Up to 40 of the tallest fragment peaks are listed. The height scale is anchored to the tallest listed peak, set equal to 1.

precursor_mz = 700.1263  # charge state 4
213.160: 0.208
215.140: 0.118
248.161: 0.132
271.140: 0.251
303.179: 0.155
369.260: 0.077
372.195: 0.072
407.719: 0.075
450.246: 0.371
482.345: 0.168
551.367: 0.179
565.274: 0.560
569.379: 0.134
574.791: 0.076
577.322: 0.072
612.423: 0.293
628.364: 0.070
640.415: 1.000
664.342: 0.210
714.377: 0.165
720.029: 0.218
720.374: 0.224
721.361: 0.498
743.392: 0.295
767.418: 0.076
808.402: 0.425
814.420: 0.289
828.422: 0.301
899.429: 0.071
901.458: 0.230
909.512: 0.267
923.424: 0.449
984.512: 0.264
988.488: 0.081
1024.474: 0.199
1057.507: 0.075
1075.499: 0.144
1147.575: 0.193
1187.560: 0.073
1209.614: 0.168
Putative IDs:
1) RVLISAPGDNADKTIVYGVNHDTLTK, probability 90%
PTMs: none; Molecular formula: C122H201N35O40; Matched intensity: 44%; Backbone bonds with an ion: 12 of 25; Organism: Paracoccus denitrificans; Precursor neutral mass: 2796.476 Da
Peaks accounted for:
213.160: 0.208 unassigned
215.140: 0.118 unassigned
248.161: 0.132 y2
271.140: 0.251 internal GVN
303.179: 0.155 unassigned
369.260: 0.077 b3
372.195: 0.072 unassigned
407.719: 0.075 unassigned
450.246: 0.371 unassigned
482.345: 0.168 b4
551.367: 0.179 b5-H2O
565.274: 0.560 unassigned
569.379: 0.134 b5
574.791: 0.076 unassigned
577.322: 0.072 y5
612.423: 0.293 a6
628.364: 0.070 unassigned
640.415: 1.000 b6
664.342: 0.210 unassigned
714.377: 0.165 y6
720.029: 0.218 y20^3+
720.374: 0.224 unassigned
721.361: 0.498 unassigned
743.392: 0.295 unassigned
767.418: 0.076 b15-H2O^2+
808.402: 0.425 unassigned
814.420: 0.289 unassigned
828.422: 0.301 y7
899.429: 0.071 unassigned
901.458: 0.230 unassigned
909.512: 0.267 b9
923.424: 0.449 unassigned
984.512: 0.264 y9
988.488: 0.081 unassigned
1024.474: 0.199 unassigned
1057.507: 0.075 unassigned
1075.499: 0.144 unassigned
1147.575: 0.193 y10
1187.560: 0.073 unassigned
1209.614: 0.168 b12
Likely interfering peptide: LRMNIDASSSTDSGVDFGAR (3+), giving y3 303.179, y4 450.246, y5 565.274, b5 628.364, y6 664.342, y7 721.361, b6 743.392, b7 814.420, b8 901.458, y9 923.424, b9 988.488, y10 1024.474

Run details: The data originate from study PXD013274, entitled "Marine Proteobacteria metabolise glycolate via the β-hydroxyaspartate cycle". organism=Paracoccus denitrificans PD1222. Sample details: strain: PD1222; material: cells; time: mid-exponential phase; extract: SDS lysate, tryptic peptides (SP3). Enzyme: trypsin. Run on Q Exactive.